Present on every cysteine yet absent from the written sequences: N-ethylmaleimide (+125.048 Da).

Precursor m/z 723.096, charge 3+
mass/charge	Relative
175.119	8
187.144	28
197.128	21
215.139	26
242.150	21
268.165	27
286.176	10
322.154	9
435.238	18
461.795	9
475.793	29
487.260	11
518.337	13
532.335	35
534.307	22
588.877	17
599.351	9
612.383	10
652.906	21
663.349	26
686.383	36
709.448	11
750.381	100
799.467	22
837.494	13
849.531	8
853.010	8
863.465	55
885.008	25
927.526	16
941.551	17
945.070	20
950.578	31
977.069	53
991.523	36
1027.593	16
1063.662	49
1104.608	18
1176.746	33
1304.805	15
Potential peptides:
  LTALGRPQLLLQLSEVIM(+15.99)R - 0.99
Mods: oxidation on M18 | Explained intensity: 96% | Cleavages seen: 16 of 18 | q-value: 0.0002 | Protein: Proline dehydrogenase 1, mitochondrial (slgA, Q04499) | Residues the ladder does not order: G5-R6, P7-Q8
Peak assignments: 175.119 (y1), 322.154 (y2), 435.238 (y3), 534.307 (y4), 663.349 (y5), 750.381 (y6), 863.465 (y7), 991.523 (y8), 1104.608 (y9), 885.008 (y15 2+), 941.551 (y16 2+), 977.069 (y17 2+), 1027.593 (y18 2+), 215.139 (b2), 286.176 (b3), 612.383 (b6), 837.494 (b8), 950.578 (b9), 475.793 (b9 2+), 1063.662 (b10), 532.335 (b10 2+), 1176.746 (b11), 588.877 (b11 2+), 1304.805 (b12), 652.906 (b12 2+), 599.351 (y5-CH4SO), 686.383 (y6-CH4SO), 799.467 (y7-CH4SO), 927.526 (y8-CH4SO), 487.260 (y8-H2O 2+), 853.010 (y15-CH4SO 2+), 945.070 (y17-CH4SO 2+), 197.128 (b2-H2O), 268.165 (b3-H2O), 187.144 (a2), 242.150 (internal QL)

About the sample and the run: This sample is of Drosophila melanogaster origin. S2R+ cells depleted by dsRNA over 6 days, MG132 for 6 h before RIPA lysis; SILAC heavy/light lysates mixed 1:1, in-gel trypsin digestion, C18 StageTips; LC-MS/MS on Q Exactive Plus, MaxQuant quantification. Conditions of this sample: strain: S2R+; material: cells; silac mix: Hakai knockdown (heavy) vs lacZ control knockdown (light), forward. Proteolytic enzyme: trypsin. MS/MS on Q Exactive Plus, fragmentation by HCD.